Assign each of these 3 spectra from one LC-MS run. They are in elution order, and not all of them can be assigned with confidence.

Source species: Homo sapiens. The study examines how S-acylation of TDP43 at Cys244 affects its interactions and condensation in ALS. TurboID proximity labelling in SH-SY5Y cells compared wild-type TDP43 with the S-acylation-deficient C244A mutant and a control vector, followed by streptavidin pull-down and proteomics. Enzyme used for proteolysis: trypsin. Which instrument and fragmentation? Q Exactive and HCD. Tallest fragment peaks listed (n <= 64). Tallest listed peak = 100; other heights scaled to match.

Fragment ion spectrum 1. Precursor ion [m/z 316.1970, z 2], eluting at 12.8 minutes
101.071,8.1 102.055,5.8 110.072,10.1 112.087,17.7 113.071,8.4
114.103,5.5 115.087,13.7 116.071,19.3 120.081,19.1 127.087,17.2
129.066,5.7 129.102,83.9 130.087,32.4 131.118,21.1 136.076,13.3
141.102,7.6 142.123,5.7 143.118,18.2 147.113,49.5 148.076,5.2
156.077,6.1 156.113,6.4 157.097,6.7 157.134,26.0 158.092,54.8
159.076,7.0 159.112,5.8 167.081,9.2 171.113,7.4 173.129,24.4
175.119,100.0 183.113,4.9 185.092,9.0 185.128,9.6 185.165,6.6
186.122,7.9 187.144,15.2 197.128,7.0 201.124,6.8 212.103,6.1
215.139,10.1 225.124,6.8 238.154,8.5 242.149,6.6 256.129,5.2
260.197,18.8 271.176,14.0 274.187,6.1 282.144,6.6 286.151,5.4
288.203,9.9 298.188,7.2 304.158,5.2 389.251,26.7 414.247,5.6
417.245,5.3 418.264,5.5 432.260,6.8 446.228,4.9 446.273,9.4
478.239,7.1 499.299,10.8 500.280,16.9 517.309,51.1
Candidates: not identified

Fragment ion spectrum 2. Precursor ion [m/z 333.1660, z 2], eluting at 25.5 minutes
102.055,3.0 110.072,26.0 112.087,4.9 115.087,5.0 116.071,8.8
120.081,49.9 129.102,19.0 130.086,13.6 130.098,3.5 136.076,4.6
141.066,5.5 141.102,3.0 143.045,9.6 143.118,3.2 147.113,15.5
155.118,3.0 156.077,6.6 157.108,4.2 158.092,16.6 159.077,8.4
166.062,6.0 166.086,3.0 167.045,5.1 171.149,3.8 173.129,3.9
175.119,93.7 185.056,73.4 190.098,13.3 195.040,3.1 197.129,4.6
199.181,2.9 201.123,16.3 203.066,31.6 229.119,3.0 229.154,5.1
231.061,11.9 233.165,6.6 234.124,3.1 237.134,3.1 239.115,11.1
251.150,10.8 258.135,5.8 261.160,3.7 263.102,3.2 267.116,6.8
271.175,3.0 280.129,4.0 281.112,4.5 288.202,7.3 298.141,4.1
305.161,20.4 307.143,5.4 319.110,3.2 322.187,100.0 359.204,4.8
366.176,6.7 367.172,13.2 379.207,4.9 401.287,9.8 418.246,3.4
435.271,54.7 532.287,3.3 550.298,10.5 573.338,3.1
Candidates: none found

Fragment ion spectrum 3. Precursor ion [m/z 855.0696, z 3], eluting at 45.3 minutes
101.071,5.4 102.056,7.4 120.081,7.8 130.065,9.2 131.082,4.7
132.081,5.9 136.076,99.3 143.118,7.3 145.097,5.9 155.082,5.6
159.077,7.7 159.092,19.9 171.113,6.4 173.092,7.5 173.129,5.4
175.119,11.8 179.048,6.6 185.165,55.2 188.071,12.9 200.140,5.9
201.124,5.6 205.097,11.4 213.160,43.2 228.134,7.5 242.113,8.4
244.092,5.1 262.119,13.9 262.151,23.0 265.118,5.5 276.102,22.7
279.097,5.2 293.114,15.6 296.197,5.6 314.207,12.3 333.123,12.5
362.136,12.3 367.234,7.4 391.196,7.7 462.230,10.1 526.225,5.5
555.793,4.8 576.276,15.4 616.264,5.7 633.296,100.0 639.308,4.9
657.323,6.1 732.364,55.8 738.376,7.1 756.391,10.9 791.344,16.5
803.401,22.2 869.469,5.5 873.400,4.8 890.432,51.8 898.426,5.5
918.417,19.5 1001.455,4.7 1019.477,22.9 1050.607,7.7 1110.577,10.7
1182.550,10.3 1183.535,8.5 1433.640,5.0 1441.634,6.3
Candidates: not identified